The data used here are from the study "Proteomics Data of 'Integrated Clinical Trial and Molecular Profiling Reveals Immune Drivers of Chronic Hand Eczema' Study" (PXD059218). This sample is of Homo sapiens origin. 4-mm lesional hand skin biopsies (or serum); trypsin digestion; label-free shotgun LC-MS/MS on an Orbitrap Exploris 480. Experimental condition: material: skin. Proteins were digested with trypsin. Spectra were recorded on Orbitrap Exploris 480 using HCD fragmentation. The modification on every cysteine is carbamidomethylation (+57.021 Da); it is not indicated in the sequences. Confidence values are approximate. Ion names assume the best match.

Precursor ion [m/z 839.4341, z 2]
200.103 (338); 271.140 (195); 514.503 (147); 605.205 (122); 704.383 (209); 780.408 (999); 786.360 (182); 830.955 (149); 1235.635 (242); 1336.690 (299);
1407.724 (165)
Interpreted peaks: {"780.408": "y(6)", "1235.635": "y(11)", "1336.690": "y(12) +T", "1407.724": "y(13) +A", "704.383": "y(13)²⁺", "200.103": "b(2) +AQ", "271.140": "b(3) +A"}
Rank 1: AQAATGGIIDPHRNEK (confidence 90%)
Mods: none
Error: -3.4 ppm
Intensity explained: 80%
Bond coverage: 5 of 15
Source protein: Desmoplakin (DSP, P15924)
Species: Homo sapiens
Measured neutral mass: 1676.854 Da
Residues the ladder does not order: A1-Q2, G6-D10, P11-K16